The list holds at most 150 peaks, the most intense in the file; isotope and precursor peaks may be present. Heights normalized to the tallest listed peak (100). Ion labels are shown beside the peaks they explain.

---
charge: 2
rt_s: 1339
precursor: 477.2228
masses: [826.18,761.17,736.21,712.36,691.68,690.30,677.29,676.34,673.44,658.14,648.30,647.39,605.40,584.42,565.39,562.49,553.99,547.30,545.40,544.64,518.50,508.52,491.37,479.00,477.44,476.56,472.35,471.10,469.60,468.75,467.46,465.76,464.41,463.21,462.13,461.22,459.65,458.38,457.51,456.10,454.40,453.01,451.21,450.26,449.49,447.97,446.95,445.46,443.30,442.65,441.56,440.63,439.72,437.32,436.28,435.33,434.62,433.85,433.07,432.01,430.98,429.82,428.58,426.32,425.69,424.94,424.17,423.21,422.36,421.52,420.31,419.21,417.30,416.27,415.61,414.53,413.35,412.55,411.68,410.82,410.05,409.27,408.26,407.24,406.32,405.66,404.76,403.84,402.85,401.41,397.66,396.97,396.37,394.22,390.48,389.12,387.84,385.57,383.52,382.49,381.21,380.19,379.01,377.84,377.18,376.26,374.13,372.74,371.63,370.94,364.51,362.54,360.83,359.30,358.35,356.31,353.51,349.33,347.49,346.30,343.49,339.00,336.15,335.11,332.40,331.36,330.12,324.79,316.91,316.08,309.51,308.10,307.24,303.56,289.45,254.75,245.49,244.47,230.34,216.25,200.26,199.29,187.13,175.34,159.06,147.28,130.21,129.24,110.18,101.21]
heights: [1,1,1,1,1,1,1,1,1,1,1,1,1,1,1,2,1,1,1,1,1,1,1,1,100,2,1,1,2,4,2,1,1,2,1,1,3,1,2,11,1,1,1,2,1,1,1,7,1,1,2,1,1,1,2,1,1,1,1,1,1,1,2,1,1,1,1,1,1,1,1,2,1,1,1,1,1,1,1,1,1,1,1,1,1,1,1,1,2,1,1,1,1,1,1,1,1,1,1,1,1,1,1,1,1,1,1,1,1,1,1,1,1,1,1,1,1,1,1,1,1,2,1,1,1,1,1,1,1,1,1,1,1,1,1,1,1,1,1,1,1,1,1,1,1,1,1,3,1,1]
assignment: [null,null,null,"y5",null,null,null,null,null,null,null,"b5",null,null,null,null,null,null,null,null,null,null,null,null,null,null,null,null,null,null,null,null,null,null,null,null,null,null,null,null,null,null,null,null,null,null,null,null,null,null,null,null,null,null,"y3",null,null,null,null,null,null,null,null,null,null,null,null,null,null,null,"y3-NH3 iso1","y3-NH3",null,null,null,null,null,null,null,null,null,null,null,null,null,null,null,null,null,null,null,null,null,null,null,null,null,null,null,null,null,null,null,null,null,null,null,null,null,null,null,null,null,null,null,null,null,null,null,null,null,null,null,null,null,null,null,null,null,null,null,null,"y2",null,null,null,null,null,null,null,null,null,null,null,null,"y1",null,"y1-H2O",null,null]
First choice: KLM[+15.9949]EEC[+57.0215]K (probable, 90%)
Modifications: oxidation on M3 and carbamidomethylation on C6; Error: -5.0 ppm; Cleavages seen: 4 of 6; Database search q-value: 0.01; From protein: Vesicle-associated membrane protein-associated protein A (Vapa, Q9WV55)

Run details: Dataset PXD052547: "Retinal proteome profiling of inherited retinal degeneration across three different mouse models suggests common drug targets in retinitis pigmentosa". Biological source: Mus musculus. The sample: material: retina; genotype: RhoP23H/WT heterozygous; health: retinitis pigmentosa model (autosomal dominant). The digestion used trypsin. Run on Orbitrap Fusion Lumos, fragmented with HCD. Fragment masses are of low resolution, good to about 0.5 m/z.